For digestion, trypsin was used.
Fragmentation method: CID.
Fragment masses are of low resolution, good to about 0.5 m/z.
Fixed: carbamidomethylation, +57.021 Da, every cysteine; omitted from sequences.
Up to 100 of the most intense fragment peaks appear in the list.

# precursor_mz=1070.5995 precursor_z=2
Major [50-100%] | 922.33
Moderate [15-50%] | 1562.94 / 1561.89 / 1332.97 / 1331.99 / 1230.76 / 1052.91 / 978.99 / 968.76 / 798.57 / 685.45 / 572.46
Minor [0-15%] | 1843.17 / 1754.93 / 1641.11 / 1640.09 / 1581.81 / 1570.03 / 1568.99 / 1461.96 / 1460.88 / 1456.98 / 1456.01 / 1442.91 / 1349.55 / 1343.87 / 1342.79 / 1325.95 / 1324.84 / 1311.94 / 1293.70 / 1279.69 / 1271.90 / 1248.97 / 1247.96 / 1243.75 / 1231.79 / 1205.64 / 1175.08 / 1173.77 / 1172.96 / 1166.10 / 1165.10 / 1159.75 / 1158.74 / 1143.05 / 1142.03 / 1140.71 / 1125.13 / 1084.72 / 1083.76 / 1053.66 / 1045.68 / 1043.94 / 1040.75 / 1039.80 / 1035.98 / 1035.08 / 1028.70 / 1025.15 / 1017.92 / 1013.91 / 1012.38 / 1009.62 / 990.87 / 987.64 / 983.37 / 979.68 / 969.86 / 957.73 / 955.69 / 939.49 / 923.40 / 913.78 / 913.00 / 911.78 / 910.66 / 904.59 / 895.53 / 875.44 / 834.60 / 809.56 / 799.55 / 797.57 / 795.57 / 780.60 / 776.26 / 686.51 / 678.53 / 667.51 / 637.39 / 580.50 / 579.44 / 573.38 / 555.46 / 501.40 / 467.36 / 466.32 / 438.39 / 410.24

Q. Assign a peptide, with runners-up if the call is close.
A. ALLPAITETFDGIILANTTR[+10.0083]
Conf.: high, 99%

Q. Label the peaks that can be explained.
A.
y17++	922.33
y6	685.45
y7	798.57
y9	968.76
y5	572.46
y14	1561.89
y11	1230.76
y14 isotope	1562.94
y18++	978.99
y12	1331.99
y12 isotope	1332.97
y9 isotope	969.86
y11 isotope	1231.79
y7 isotope	799.55
y10	1083.76
y13	1460.88
b14 isotope	1456.98
b14	1456.01
y19++	1035.08
b13 isotope	1343.87
y4	501.40
b13	1342.79
y6 isotope	686.51
b16	1640.09
y17	1843.17
b15	1568.99
y10 isotope	1084.72
y13 isotope	1461.96
b9	910.66
b16 isotope	1641.11
y6-H2O	667.51
b13-H2O	1324.84
y5 isotope	573.38
b6	579.44
y13-H2O	1442.91
b13-H2O isotope	1325.95
b10-H2O	1039.80
y7-H2O	780.60
b5	466.32
b8	809.56
a5	438.39
y5-NH3	555.46

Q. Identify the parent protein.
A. Dihydroorotate dehydrogenase (quinone) (pyrD, A0A0H3KAP8), residues 229 to 248.

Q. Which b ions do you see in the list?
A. b5, b6, b8, b9, b13, b14, b15 and b16.

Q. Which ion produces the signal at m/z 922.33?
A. That peak, m/z 922.33, is y17++: the last 17 residues (PAITETFDGIILANTTR), charge 2+.